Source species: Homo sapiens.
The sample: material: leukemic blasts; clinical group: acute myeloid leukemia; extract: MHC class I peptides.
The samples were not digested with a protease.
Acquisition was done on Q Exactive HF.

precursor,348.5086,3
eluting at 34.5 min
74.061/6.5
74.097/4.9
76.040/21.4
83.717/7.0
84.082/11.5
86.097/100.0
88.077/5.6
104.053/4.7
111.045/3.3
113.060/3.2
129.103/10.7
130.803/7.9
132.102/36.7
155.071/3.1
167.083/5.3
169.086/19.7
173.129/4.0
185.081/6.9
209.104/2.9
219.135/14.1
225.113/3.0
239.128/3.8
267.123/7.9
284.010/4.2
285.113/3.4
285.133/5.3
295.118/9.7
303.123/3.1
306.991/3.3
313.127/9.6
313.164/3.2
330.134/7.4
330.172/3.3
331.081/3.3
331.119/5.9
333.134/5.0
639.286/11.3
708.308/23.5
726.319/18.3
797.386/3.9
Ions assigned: y1 at 132.102; y2 at 219.135; b5 at 639.286; b6 at 726.319; b6-H2O at 708.308; a1 at 74.061; immonium L/I at 86.097
Rank 1: THREDSVSL (99%)
Molecular formula: C42H70N14O17; Calculated monoisotopic mass: 1042.5043 Da; Precursor error: -0.4 ppm; Share of listed intensity explained: 50%; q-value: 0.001; From protein: Transcription factor 12 (TCF12, Q99081); Position in protein: 468-476; Species: Homo sapiens